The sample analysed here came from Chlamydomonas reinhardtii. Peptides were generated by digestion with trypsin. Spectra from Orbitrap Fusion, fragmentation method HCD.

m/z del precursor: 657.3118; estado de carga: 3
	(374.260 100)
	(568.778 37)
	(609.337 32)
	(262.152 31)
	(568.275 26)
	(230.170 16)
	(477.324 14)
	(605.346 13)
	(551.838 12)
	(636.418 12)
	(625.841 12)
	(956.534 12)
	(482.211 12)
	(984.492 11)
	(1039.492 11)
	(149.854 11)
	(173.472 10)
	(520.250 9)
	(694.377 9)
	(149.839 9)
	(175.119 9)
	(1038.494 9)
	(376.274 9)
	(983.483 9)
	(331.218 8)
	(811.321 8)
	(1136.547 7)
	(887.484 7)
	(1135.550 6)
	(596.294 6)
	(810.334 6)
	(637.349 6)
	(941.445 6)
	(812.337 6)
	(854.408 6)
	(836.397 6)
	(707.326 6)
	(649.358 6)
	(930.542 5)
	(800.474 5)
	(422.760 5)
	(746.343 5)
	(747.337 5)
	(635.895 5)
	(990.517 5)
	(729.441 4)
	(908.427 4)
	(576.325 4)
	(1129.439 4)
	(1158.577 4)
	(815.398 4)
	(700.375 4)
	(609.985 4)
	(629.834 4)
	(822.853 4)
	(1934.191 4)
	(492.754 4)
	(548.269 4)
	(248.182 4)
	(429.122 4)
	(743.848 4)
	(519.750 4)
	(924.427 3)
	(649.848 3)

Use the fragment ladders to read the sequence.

The 3+ precursor ion, m/z 657.3118, has neutral mass 1968.914 Da.

Here is the y series, read from the C-terminus and starting from water plus a proton (19.018):
y1 376.274: +357.256 = K(+229.16)
y2 477.324: +101.050 = T
y3 637.349: +160.025 = C(+57.02)
y4 694.377: +57.028 = G
y5 854.408: +160.031 = C(+57.02)
y6 941.445: +87.037 = S
y7 1038.494: +97.049 = P
y8 1135.550: +97.056 = P
Last y ion to MH+: 834.37 = unidentified residues

The b ladder begins at 1.007 (a proton) and is read from the N-terminus:
b1 331.218: +330.211 = T with the terminal +229.16
b2 482.211: +150.993 = C(+47.98)
b4 707.326: +225.115 = a gap that could be P + Q

From b 707.326, y 1135.550 and the neutral mass: 128.05 = Q

Sequence with mass gaps: (+229.16)-TC(+47.98)<225.115>QPPSC(+57.02)GC(+57.02)TK(+229.16).

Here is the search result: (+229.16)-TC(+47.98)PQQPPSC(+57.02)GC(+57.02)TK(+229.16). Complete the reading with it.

The gap of 225.115 is PQ, calculated 225.111.
Its calculated mass is 1968.911 Da, and the precursor gives 1968.914.

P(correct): 0.90
Ion assignments:
intact tag 230.170
b1 331.218
y1 376.274
y2 477.324
b2 482.211
y7^2 519.750
y8^2 568.275
y3 637.349
y4 694.377
b4 707.326
y5-18 836.397
y5 854.408
y6-17 924.427
y6 941.445
y7 1038.494
y7 isotope 1039.492
y8 1135.550
y8 isotope 1136.547